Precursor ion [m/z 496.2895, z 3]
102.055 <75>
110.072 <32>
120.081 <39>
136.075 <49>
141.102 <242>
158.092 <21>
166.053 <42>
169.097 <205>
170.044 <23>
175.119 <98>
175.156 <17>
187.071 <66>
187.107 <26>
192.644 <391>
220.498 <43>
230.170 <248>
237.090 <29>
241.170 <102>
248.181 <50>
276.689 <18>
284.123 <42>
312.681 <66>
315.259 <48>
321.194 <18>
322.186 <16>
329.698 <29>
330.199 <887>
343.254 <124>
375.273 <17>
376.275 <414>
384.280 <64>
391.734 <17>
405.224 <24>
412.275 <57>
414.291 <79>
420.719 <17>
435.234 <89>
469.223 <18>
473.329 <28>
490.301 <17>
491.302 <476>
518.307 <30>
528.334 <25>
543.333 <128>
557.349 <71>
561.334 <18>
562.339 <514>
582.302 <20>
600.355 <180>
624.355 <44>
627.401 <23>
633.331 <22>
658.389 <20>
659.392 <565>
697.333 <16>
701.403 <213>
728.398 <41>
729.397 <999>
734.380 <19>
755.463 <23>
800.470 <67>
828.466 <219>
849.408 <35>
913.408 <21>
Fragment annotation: 376.275 -> y1 +K(+229.16), 491.302 -> y2 +D, 562.339 -> y3 +A, 659.392 -> y4 +P, 330.199 -> y4^2, 343.254 -> b1 +(+229.16)-I, 414.291 -> b2 +A, 543.333 -> b3 +E, 600.355 -> b4 +G, 729.397 -> b5 +E, 828.466 -> b6 +V, 321.194 -> y4-H2O^2, 315.259 -> a1, 701.403 -> a5, 800.470 -> a6, 141.102 -> int(PA-CO), 169.097 -> int(PA), 187.071 -> int(EG), 284.123 -> int(PAD), 102.055 -> immonium E, 230.170 -> cleaved tag
Plausible peptides: {"(+229.16)-IAEGEVPADK(+229.16)": "near certain"}
Mods: a TMT 6/10/11-plex tag on the N-terminus and a TMT 6/10/11-plex tag on K10 | Elemental formula: C60[13C]8H113N13[15N]2O21 | Explained intensity: 76% | Backbone bonds with an ion: 9 of 9 | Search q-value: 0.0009 | Protein match: BMP family ABC transporter substrate-binding protein (DQK91_01575, A0A6P1ZQ49) | Location: 330-339 | Species: Oceanidesulfovibrio marinus | Order not fixed by the main ion series: none

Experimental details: The sample was prepared from Oceanidesulfovibrio marinus. Sample details: run type: fraction series; strain: CS1; material: cells. Protease: trypsin. Setup: Q Exactive Plus, HCD.